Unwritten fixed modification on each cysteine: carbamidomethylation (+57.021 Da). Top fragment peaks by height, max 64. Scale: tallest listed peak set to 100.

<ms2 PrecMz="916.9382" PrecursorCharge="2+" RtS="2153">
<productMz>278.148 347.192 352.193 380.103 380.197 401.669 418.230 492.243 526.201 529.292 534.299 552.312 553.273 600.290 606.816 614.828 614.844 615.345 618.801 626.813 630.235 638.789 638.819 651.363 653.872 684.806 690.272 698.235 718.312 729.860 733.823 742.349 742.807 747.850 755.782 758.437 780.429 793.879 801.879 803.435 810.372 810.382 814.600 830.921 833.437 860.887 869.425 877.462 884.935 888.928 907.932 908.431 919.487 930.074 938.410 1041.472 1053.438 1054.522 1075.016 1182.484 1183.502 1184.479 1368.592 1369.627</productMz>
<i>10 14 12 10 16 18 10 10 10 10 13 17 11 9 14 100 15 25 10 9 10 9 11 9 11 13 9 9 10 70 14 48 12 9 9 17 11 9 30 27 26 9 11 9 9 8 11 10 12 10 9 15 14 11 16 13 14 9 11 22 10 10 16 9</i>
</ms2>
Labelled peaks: y10 (1182.48); b5 (552.31); y12 (1368.59); y8 (938.41); precursor-NH3^2 (908.43); y9 (1053.44); y12^2 (684.81); b5-H2O (534.30); b3 (352.19); b7 (780.43); y2 (278.15); precursor-H2O^2 (907.93)
Candidate: ITHLSVEDSSEEDIMK
Certainty: 90%
Formula: C76H125N19O31S; Theoretical neutral mass: 1831.8510 Da; Error: +5.9 ppm; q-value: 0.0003; Protein's organism: Candidatus Lokiarchaeum; Order taken from the database: I1-H3, S9-I14, M15-K16

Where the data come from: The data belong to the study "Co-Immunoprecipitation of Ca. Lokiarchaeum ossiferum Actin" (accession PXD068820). Source organism: Candidatus Lokiarchaeum ossiferum. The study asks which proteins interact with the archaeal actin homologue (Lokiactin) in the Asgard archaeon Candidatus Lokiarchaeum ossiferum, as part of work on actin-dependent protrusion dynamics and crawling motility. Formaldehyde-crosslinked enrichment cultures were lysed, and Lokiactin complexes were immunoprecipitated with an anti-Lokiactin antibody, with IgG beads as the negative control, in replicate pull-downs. Recorded for this sample: material: formaldehyde-crosslinked cell lysate; treatment: IgG beads (control); extract: immunoprecipitation, on-bead digest. Proteins were proteolysed with trypsin. Spectra were acquired on timsTOF HT.